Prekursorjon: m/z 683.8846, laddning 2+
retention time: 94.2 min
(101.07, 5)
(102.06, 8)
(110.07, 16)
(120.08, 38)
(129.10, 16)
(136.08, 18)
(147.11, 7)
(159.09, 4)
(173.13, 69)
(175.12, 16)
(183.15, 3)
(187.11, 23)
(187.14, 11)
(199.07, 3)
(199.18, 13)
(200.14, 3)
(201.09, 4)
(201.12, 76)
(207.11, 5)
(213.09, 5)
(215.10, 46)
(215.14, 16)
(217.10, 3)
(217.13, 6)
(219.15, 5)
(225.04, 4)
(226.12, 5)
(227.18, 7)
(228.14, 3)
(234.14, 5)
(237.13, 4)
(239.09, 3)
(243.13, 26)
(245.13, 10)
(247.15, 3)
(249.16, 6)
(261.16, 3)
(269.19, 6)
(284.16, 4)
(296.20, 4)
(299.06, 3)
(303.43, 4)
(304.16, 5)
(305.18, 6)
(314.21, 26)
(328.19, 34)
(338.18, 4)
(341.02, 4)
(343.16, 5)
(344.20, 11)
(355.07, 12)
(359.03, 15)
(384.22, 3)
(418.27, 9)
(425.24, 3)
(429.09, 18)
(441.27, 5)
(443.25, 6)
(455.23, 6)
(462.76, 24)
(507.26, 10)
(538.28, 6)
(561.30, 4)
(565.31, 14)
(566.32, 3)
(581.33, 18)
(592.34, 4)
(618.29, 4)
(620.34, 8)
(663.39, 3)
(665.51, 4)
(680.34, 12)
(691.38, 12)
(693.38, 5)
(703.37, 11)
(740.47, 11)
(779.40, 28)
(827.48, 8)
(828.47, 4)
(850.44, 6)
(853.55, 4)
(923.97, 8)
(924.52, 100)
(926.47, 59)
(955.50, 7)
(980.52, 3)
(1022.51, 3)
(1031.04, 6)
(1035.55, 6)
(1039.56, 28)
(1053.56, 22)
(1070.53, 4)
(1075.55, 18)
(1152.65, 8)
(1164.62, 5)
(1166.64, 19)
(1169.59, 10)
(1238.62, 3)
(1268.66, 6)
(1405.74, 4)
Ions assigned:
m/z 147.11: y1
m/z 234.14: y2
m/z 305.18: y3
m/z 418.27: y4
m/z 581.33: y5
m/z 924.52: y8
m/z 462.76: y8++
m/z 1053.56: y9
m/z 1166.64: y10
m/z 201.12: b2
m/z 314.21: b3
m/z 443.25: b4
m/z 129.10: y1-H2O
m/z 1035.55: y9-H2O
m/z 296.20: b3-H2O
m/z 425.24: b4-H2O
m/z 173.13: a2
m/z 344.20: PFV internal
m/z 507.26: PFVY internal
m/z 620.34: PFVYL internal
m/z 691.38: PFVYLA internal
m/z 102.06: E immonium
m/z 120.08: F immonium
m/z 136.08: Y immonium
Possible identities:
#1 SLLEPFVYLASK: firm, 99%
Error: +0.2 ppm
Bond coverage: 8 of 11
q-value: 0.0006
Taxon: Homo sapiens
Order not fixed by the main ion series: S1-L2, P5-V7

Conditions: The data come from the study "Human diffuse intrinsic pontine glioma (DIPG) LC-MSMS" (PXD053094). The biological material was derived from Homo sapiens. Recorded for this sample: material: anti-Flag immunoprecipitate from whole-cell lysate; extract: Flag affinity pull-down, SDS-PAGE gel bands. Cleaved with trypsin. Fragment spectra were generated by HCD and measured on Q Exactive HF.